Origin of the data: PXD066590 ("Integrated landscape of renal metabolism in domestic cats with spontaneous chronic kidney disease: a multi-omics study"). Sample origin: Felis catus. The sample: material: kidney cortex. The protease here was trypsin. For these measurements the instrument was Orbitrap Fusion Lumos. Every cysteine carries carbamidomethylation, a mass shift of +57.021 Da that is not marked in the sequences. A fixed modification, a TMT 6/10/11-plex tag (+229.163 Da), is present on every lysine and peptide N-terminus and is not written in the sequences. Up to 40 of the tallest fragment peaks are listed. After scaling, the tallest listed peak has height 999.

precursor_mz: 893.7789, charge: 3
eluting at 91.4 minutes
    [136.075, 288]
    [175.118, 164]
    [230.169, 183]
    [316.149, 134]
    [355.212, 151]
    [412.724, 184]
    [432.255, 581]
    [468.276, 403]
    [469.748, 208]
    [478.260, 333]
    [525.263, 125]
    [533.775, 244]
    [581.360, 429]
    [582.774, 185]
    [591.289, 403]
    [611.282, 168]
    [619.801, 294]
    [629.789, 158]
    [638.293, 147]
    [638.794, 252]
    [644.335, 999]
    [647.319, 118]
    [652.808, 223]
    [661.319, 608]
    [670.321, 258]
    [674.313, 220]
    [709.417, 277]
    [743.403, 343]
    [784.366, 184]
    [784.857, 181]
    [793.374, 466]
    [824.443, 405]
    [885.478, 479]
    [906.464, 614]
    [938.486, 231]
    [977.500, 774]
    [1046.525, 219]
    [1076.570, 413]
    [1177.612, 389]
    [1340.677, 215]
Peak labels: 136.075 (Y immonium), 175.118 (y1), 230.169 (cleaved tag), 316.149 (internal DVT), 355.212 (b4(2+)), 412.724 (b5(2+)), 432.255 (y4), 468.276 (b2), 469.748 (b6(2+)), 525.263 (b7-NH3(2+)), 533.775 (b7(2+)), 581.360 (b3), 582.774 (b8-NH3(2+)), 591.289 (b8(2+)), 611.282 (b9-NH3(2+)), 619.801 (b9(2+)), 644.335 (y6), 661.319 (b10-H2O(2+)), 670.321 (b10(2+)), 709.417 (b4), 743.403 (y7), 793.374 (b12-H2O(2+)), 824.443 (b5), 906.464 (y8), 938.486 (b6), 977.500 (y9), 1076.570 (y10), 1177.612 (y11), 1340.677 (y12)
Proposed peptide: THIQDNQDGTYTVAYVPDVTGR
Certainty: 0.99
Modifications: only the fixed ones
Precursor mass error: +0.4 ppm
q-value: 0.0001
Organism: Felis catus
Order not shown by the fragments: T1-H2, P17-D18, V19-G21